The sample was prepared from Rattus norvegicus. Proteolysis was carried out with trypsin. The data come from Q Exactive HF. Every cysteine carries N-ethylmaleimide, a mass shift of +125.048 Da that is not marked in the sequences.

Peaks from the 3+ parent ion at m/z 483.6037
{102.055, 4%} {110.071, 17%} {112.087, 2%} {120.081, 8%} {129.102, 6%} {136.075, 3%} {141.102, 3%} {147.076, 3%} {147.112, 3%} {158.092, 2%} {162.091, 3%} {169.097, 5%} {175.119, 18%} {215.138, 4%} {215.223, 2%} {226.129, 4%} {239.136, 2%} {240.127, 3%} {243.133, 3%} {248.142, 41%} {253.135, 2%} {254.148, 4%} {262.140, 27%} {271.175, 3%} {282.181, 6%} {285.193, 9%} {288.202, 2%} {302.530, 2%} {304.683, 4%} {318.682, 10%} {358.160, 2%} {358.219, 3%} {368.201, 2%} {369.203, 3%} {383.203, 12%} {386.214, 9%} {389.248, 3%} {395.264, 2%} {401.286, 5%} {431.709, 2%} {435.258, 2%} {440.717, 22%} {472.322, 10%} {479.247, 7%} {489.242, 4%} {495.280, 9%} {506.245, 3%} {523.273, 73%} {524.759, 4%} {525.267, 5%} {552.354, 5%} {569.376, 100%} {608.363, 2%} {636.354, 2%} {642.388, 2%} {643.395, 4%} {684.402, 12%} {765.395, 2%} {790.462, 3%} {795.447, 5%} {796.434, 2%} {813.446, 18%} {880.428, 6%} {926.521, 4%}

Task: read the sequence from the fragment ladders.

Taking the precursor at m/z 483.6037 with its charge of 3+, we get a neutral mass of 1447.789 Da.

Here is the y series, read from the C-terminus and starting from water plus a proton (19.018):
y1 175.119: +156.101 = R
y2 288.202: +113.083 = L/I
y3 401.286: +113.084 = L/I
y4 472.322: +71.036 = A
y5 569.376: +97.054 = P
y6 684.402: +115.026 = D
y7 813.446: +129.044 = E
y8 926.521: +113.075 = L/I
Mass difference, last y ion to MH+: 522.28 = a stretch that the mass alone does not identify

In the b series, reading runs from the N-terminus and begins at a proton (1.007):
b(n) 386.214: +385.207 = a stretch that the mass alone does not identify
b(n) 523.273: +137.059 = H
b(n) 636.354: +113.081 = L/I
b(n) 765.395: +129.041 = E
b(n) 880.428: +115.033 = D

The steps fix [385.207 Da]HLEDPALLR, where a mass stands for residues that they leave open. L is written for L/I.

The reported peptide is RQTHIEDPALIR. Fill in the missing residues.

385.207 Da is RQT, whose residues add up to 385.207.
Its calculated mass is 1447.790 Da, and the precursor gives 1447.789.

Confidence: firm
Explained peaks:
569.376: y5
523.273: b4
262.140: b4²⁺
440.717: b7²⁺
175.119: y1
813.446: y7
110.071: immonium H
684.402: y6
383.203: b6²⁺
318.682: b5²⁺
472.322: y4
285.193: y5²⁺
386.214: b3
495.280: a4
282.181: int PAL
880.428: b7
552.354: y5-NH3
401.286: y3
169.097: int PA
215.138: int IE-CO
524.759: b9²⁺
489.242: b8²⁺
926.521: y8
102.055: immonium E
243.133: int IE
141.102: int PA-CO
506.245: b4-NH3
271.175: y2-NH3
358.219: a3
431.709: b7-H2O²⁺
288.202: y2
358.160: int IED
112.087: immonium R-NH3
368.201: b3-H2O
765.395: b6
608.363: a5
636.354: b5
253.135: b4-H2O²⁺
158.092: y1-NH3
395.264: int PALI